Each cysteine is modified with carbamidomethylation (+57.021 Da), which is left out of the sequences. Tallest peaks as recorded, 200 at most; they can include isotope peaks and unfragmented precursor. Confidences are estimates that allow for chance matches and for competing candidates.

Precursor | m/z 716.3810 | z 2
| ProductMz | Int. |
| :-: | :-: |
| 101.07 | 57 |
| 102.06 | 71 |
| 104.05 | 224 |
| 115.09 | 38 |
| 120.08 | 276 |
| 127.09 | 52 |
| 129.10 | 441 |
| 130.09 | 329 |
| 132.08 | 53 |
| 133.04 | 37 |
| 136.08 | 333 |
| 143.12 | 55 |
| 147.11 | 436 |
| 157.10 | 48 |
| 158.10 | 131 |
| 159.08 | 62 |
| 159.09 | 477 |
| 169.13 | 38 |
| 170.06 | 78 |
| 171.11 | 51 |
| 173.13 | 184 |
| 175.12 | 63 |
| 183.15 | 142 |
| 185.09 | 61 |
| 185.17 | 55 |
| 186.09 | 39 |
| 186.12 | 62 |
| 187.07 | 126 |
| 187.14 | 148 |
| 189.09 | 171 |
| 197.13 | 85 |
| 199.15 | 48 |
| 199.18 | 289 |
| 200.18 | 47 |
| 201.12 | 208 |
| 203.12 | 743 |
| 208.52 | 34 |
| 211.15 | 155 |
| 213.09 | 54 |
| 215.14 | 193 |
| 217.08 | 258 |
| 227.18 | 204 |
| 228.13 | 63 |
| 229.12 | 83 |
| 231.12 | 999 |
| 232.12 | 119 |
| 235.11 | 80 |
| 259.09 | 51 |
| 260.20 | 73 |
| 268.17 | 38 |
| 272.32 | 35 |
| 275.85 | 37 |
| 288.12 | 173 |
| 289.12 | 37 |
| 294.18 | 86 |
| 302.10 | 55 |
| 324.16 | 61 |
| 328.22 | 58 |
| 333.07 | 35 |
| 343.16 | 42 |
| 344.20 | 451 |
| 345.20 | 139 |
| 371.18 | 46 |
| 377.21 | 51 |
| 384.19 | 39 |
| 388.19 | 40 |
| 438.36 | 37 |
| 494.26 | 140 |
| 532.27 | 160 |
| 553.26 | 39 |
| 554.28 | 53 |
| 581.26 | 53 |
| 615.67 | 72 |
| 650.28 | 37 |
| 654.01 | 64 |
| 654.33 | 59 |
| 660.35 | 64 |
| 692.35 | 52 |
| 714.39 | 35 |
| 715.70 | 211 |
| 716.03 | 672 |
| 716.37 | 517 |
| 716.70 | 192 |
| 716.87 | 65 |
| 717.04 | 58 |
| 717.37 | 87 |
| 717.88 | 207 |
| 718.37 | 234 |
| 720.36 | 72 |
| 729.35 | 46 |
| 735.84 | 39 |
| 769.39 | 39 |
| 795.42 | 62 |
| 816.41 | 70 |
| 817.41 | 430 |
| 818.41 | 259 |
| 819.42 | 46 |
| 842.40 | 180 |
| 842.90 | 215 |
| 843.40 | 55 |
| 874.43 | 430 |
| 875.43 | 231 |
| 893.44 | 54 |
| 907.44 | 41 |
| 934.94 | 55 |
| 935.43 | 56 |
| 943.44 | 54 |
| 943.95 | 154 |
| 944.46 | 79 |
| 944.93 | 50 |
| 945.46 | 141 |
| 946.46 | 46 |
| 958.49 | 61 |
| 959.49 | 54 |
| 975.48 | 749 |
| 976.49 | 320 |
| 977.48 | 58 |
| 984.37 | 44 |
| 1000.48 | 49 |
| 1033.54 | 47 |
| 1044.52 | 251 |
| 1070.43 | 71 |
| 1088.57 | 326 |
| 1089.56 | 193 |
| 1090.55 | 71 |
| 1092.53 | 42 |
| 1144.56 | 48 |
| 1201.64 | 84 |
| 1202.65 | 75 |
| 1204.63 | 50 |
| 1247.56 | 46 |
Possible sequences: {"MVIITGPPEAQ(+0.98)FK": "very strong, 99%"}
Modifications: deamidation on Q11
Precursor error: -0.3 ppm
Order not shown by the fragments: M1-V2, P8-E9, A10-Q11
Assigned peaks: immonium E at 102.06, immonium M at 104.05, immonium F at 120.08, y(1)-H2O at 129.10, y(1)-NH3 at 130.09, y(1) at 147.11, int. TG at 159.08, int. IT-CO at 187.14, int. IT-H2O at 197.13, int. II-CO at 199.18, int. II-CO 13C at 200.18, a(2) at 203.12, int. IT at 215.14, int. II at 227.18, b(2) at 231.12, b(2) 13C at 232.12, y(2) at 294.18, int. PPE at 324.16, int. IIT at 328.22, b(3) at 344.20, b(3) 13C at 345.20, y(4) at 494.26, y(6) at 720.36, y(7) at 817.41, y(7) 13C at 818.41, y(7) 13C2 at 819.42, y(8) at 874.43, y(8) 13C at 875.43, y(9) at 975.48, y(9) 13C at 976.49, y(10) at 1088.57, y(11) at 1201.64, y(11) 13C at 1202.65

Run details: Origin (species): Homo sapiens. Conditions of this sample: material: cells; extract: HLA class I bound peptides (immunoprecipitation); fraction: SCX fraction 1. Peptide fragmentation: HCD.